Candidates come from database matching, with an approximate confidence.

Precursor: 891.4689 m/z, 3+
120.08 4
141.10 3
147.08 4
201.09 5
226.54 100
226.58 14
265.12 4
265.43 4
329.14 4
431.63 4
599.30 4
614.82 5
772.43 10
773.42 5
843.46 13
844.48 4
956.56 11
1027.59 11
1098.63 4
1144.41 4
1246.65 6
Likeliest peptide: APPTPEPGADLTVAEQAAIAANVELAR
Probability: 60%
Fragment annotation: 141.10 -> a2, 329.14 -> int(AEQ), 772.43 -> y7, 843.46 -> y8, 956.56 -> y9, 1027.59 -> y10, 1098.63 -> y11, 1246.65 -> b13

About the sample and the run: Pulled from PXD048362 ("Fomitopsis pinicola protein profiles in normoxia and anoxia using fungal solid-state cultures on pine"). In terms of species, the sample is from Fomitopsis pinicola. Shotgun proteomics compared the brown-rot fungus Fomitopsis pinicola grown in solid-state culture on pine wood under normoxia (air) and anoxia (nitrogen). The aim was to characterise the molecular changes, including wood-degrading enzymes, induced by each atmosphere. Proteolysis was carried out with trypsin. Run on Orbitrap Exploris 480.